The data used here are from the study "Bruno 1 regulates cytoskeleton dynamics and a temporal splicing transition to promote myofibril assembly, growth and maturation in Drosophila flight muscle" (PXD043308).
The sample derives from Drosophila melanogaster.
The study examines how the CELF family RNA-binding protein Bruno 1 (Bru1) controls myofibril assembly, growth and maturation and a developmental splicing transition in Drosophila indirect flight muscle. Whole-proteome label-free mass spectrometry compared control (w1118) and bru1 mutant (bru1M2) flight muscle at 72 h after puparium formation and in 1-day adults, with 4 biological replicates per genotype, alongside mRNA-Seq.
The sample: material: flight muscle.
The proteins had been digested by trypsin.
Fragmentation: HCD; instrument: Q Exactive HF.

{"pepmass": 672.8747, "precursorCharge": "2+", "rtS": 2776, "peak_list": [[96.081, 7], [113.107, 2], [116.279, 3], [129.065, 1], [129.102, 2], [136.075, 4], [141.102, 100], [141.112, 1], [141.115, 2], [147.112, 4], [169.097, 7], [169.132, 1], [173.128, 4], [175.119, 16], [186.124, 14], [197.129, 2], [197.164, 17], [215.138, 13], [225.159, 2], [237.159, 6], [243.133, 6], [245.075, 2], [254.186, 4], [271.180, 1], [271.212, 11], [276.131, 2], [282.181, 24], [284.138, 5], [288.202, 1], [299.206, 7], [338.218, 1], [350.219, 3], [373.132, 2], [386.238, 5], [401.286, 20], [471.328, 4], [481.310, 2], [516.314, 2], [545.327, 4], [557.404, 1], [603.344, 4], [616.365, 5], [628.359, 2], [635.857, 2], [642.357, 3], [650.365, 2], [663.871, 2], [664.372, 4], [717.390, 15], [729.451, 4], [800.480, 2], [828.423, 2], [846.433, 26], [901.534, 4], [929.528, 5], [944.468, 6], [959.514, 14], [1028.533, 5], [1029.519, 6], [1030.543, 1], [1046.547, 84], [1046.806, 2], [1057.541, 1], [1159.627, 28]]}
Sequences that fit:
#1 K(+57.02)LSIENSDLLR (confidence 75%)
#2 (+57.02)-KLSIENSDLLR (confidence 15%)
Positional isomers that this scan does not fully resolve.
Observed mass: 1343.735 Da
Peak annotations, taking the likeliest candidate: y(1)+ 175.119; int. IE-CO 215.138; int. IE 243.133; y(2)-NH3+ 271.180; a(2)+ 271.212; b(2)-NH3+ 282.181; y(2)+ 288.202; b(2)+ 299.206; b(3)+ 386.238; y(3)+ 401.286; b(4)-H2O+ 481.310; y(4)+ 516.314; y(5)+ 603.344; b(5)+ 628.359; parent-H2O++ 663.871; parent-NH3++ 664.372; y(6)+ 717.390; y(7)-H2O+ 828.423; y(7)+ 846.433; b(8)+ 944.468; y(8)+ 959.514; y(9)-H2O+ 1028.533; y(9)-NH3+ 1029.519; y(9)+ 1046.547; b(9)+ 1057.541; y(10)+ 1159.627